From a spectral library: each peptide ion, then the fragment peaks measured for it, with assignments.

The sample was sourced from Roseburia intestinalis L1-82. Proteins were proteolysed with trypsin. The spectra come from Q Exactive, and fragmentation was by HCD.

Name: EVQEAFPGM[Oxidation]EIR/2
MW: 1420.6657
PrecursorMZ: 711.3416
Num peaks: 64
101.071 51 immonium Q
102.055 13 a1
110.071 19
120.081 48 immonium F
129.066 10
129.102 37
130.086 9
136.076 31
143.118 5
147.113 13
155.081 5 int. PG
157.133 5
159.091 6
171.113 8
173.092 4 int. EA-CO
175.119 20 y1
183.113 31
187.143 5
191.117 5 int. AF-CO
195.076 8
197.128 5
201.087 8 int. EA
201.123 48 a2
211.107 29 b2-H2O
212.102 5
213.087 10
215.139 5
219.113 6 int. AF
228.134 14 int. VQ
229.118 12 b2
230.113 9 int. QE-CO
240.097 9 int. QE-H2O
241.081 22
242.149 8
258.108 43 int. QE
268.165 5
277.118 4
288.202 17 y2
311.135 8 int. QEA-H2O
312.118 17
329.145 32 int. QEA
339.166 47 b3-H2O
357.176 18 b3
359.680 16 y6^2
367.160 4
468.208 28 b4-H2O
486.219 11 b4
539.245 10 b5-H2O
556.779 4
557.257 6 b5
588.278 8 y10-H2O^2
621.301 8 y5
654.356 78 y6-CH4SO
665.340 10
718.354 100 y6
801.424 30 y7-CH4SO
865.422 37 y7
872.462 28 y8-CH4SO
915.473 5
936.459 28 y8
1001.504 18 y9-CH4SO
1065.502 16 y9
1129.561 8 y10-CH4SO
1193.558 6 y10
Confidence in the match: almost certain

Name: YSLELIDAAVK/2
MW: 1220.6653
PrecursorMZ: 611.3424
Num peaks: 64
86.097 86 immonium L/I
87.056 2
91.055 6
91.058 3
101.071 3
102.055 5 immonium E
110.071 3
119.049 6
120.081 12
129.102 14 y1-H2O
130.086 7 y1-NH3
136.076 100 immonium Y
143.118 3
147.113 15 y1
167.055 3
173.128 12 int. SL-CO
175.087 2
178.086 12
187.071 3 int. DA
197.129 3
199.180 4
201.123 10 int. SL
215.139 16 int. LE-CO
221.084 3
223.108 37 a2
229.118 3 int. ID
233.092 11 b2-H2O
233.165 3
239.095 7
240.095 2
243.134 19 int. LE
246.181 9 y2
251.102 23 b2
257.161 2
258.108 7 int. DAA
285.010 7
299.061 6
300.155 3 int. IDA
317.218 8 y3
330.165 6 int. SLE
342.202 3 int. LID
346.176 12 b3-H2O
355.070 23
356.218 4 int. LEL
357.067 2
357.176 5 int. DAAV
364.187 2 b3
371.192 7 int. IDAA
388.255 13 y4
453.233 2
470.261 4
484.276 3
493.229 3 b4
500.235 3
503.282 13 y5
524.273 2
542.282 2
613.320 4
616.366 16 y6
729.450 24 y7
840.482 3 y8-H2O
858.493 21 y8
971.578 10 y9
1058.609 9 y10
Confidence in the match: almost certain

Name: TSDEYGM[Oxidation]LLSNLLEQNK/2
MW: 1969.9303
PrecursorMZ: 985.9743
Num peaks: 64
136.076 10 immonium Y
138.055 100
144.065 7
147.113 7 y1
161.092 3 a2
168.065 45
171.076 5 b2-H2O
175.119 5
183.149 4
186.076 18
189.087 7 b2
199.180 4 int. LL-CO
201.123 5 int. LS
203.066 4 int. SD
204.087 54
205.064 4 int. GM[Oxidation]
215.139 4 int. LE-CO
217.082 5 int. DE-CO
226.118 7
227.175 5 int. LL
228.134 5 int. NL
240.098 3
243.134 3 int. LE
244.129 5 y2-NH3
245.077 15 int. DE
261.156 19 y2
265.118 4
286.103 15 b3-H2O
304.114 16 b3
315.166 7 int. LSN
318.148 3 int. GM[Oxidation]L
332.109 6 int. SDE
341.218 3 int. NLL
366.139 24
368.127 6 int. YGM[Oxidation]
370.124 4
371.205 10 y3-H2O
372.187 16 y3-NH3
389.214 15 y3
408.138 6 int. DEY
415.145 6 b4-H2O
428.250 5 int. LLSN
433.156 15 b4
479.160 3
500.246 11 y4-H2O
518.257 22 y4
568.225 5
578.210 3 b5-H2O
631.341 17 y5
635.232 4 b6-H2O
744.424 10 y6
782.267 4 b7-H2O
849.361 4 b8-CH4SO
858.468 10 y7
895.353 3 b8-H2O
913.366 3 b8
945.500 34 y8
1039.079 8
1058.585 18 y9
1171.670 14 y10
1311.728 17 y12-CH4SO
1375.724 15 y12
1538.797 4 y13
1874.058 4
Confidence in the match: almost certain